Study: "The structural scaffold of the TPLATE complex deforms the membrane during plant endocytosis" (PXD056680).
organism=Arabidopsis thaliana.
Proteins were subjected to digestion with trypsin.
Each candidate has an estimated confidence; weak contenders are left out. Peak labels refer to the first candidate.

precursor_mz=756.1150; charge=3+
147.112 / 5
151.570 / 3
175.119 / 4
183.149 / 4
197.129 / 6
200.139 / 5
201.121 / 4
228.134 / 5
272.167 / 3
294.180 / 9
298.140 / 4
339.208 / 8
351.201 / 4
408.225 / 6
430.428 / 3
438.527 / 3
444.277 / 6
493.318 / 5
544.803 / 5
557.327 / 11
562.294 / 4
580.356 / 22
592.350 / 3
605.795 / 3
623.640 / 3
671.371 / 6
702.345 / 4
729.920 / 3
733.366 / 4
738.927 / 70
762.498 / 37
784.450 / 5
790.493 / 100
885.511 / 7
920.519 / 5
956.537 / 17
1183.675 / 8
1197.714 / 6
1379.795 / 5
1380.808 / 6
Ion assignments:
147.11 y1 +K
557.33 y5
671.37 y6 +N
784.45 y7 +L
885.51 y8 +T
956.54 y9 +A
1183.68 y12 +GGI
1379.80 y14 +PV
738.93 y15 2+ +P
580.36 b5
339.21 b6 2+ +P
790.49 b7 +I
444.28 b8 2+ +P
1197.71 b12
729.92 y15-H2O 2+
762.50 a7
197.13 internal VP
200.14 internal LN-CO
228.13 internal LN
294.18 internal PPV
298.14 internal PAE
351.20 internal PPVG
408.23 internal PPVGG
1380.81 y14 iso1
Rank 1: [Carbamidomethyl]-RPLGVPIPPVGGIATLNPAELK
Confidence: leaning
Precursor neutral mass: 2265.323 Da